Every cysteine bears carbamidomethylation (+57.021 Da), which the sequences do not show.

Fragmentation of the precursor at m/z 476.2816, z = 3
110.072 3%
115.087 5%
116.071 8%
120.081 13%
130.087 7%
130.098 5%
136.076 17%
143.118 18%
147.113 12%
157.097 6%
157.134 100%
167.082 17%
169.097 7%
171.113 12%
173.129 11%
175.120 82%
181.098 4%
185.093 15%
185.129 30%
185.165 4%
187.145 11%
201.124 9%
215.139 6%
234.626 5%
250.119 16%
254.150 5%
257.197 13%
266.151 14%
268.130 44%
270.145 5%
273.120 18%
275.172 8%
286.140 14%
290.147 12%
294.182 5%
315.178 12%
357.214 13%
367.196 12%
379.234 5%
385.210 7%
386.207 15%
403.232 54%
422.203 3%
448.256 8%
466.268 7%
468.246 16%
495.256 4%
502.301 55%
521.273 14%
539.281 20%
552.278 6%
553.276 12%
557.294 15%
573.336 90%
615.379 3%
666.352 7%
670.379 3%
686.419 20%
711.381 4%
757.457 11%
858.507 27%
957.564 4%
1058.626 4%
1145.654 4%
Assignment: ALPSTVTAIAVLDR
Assignment confidence: 99%
Modified residues: none
Chemical formula: C63H111N17O20
Precursor mass error: +2.7 ppm
Intensity explained: 70%
Bond coverage: 12 of 13
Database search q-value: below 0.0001
Measured neutral mass: 1425.823 Da
Fragment ions: 143.118 -> internal AV-CO, 157.097 -> internal PS-CO, 157.134 -> a2, 167.082 -> internal PS-H2O, 171.113 -> internal AV, 173.129 -> internal TV-CO, 175.120 -> y1, 185.093 -> internal PS, 185.129 -> b2, 201.124 -> internal TV, 268.130 -> internal PST-H2O, 273.120 -> y2-NH3, 286.140 -> internal PST, 290.147 -> y2, 357.214 -> internal TAIA, 379.234 -> y7^2+, 385.210 -> internal PSTV, 386.207 -> y3-NH3, 403.232 -> y3, 502.301 -> y4, 557.294 -> internal PSTVTA, 573.336 -> y5, 670.379 -> b7, 686.419 -> y6, 757.457 -> y7, 858.507 -> y8, 957.564 -> y9, 1058.626 -> y10, 1145.654 -> y11

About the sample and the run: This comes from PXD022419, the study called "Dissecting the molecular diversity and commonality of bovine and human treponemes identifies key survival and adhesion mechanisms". Sample conditions: material: cell pellet. The protein sample was treated with trypsin for digestion. The mass spectrometer used for acquisition was Q Exactive.